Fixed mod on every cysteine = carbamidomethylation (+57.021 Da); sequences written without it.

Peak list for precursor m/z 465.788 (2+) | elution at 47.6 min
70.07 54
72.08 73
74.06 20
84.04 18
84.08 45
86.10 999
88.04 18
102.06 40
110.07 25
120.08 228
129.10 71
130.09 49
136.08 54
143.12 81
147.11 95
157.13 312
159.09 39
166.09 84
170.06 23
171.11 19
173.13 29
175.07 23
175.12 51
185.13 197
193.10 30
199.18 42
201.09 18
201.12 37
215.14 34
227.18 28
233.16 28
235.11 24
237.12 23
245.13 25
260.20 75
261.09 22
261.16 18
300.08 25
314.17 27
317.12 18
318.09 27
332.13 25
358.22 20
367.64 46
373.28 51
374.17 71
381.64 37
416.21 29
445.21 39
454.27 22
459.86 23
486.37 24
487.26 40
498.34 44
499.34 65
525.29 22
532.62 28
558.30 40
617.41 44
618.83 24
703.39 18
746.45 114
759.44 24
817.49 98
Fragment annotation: 147.11 -> y1 | 260.20 -> y2 | 373.28 -> y3 | 486.37 -> y4 | 617.41 -> y5 | 746.45 -> y6 | 817.49 -> y7 | 185.13 -> b2 | 314.17 -> b3 | 445.21 -> b4 | 558.30 -> b5 | 129.10 -> y1-H2O | 130.09 -> y1-NH3 | 157.13 -> a2 | 199.18 -> int LL-CO | 201.09 -> int AE | 227.18 -> int LL | 245.13 -> int ML | 261.09 -> int EM | 332.13 -> int AEM | 358.22 -> int MLL | 374.17 -> int EML | 487.26 -> int EMLL | 84.04 -> E-H2O immonium | 84.08 -> K-NH3 immonium | 86.10 -> L/I immonium | 102.06 -> E immonium
Best match: LAEMLLIK [0.99]
PTMs: none; Cleavages seen: 7 of 7; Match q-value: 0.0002; Species: Psylliodes chrysocephalus; Precursor neutral mass: 929.561 Da

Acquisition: The sample originates from Psylliodes chrysocephalus. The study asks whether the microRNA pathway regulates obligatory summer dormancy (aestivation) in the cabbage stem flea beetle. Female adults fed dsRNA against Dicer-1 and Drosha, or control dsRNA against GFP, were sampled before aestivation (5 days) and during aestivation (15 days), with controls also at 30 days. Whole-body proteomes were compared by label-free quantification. Recorded for this sample: material: whole body, adult females (pool of 4). Proteolysis: trypsin. Tandem mass spectra were obtained on Q Exactive by means of HCD fragmentation.